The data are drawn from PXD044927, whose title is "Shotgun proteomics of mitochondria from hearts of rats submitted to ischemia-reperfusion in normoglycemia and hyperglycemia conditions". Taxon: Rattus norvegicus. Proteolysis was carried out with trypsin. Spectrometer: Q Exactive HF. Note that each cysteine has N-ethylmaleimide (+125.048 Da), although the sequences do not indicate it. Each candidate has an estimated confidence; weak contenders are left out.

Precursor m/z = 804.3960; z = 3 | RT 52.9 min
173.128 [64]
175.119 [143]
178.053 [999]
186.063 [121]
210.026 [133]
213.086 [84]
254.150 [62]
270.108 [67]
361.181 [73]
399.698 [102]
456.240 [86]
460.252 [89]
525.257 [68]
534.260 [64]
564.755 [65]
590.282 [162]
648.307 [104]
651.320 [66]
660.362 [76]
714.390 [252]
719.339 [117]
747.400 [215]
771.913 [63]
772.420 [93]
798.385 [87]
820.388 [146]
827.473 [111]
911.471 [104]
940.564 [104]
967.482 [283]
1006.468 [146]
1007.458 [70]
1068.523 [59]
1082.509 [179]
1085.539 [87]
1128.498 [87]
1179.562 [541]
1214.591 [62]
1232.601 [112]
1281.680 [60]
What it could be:
1. KANAHEFISSFPDGYSTVVGER	99%
Modified residues: none; Calculated mass: 2410.1553 Da; Precursor mass error: +4.5 ppm; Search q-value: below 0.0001; Protein match: Mitochondrial potassium channel ATP-binding subunit (Abcb8, Q5RKI8); Protein positions: 569-590; Precursor neutral mass: 2410.166 Da; Order not shown by the fragments: K1-E6, G14-Y15, T17-V18, G20-E21
Assignments: {"1179.562": "y11", "967.482": "y9", "747.400": "y7", "1082.509": "y10", "590.282": "y11^2+", "175.119": "y1", "1232.601": "b11", "911.471": "b8", "399.698": "b7^2+", "460.252": "y4", "1085.539": "b10", "798.385": "b7", "456.240": "b8^2+", "213.086": "PD internal", "660.362": "y6", "361.181": "y3", "270.108": "PDG internal", "651.320": "b6", "534.260": "b10-H2O^2+", "1214.591": "b11-H2O"}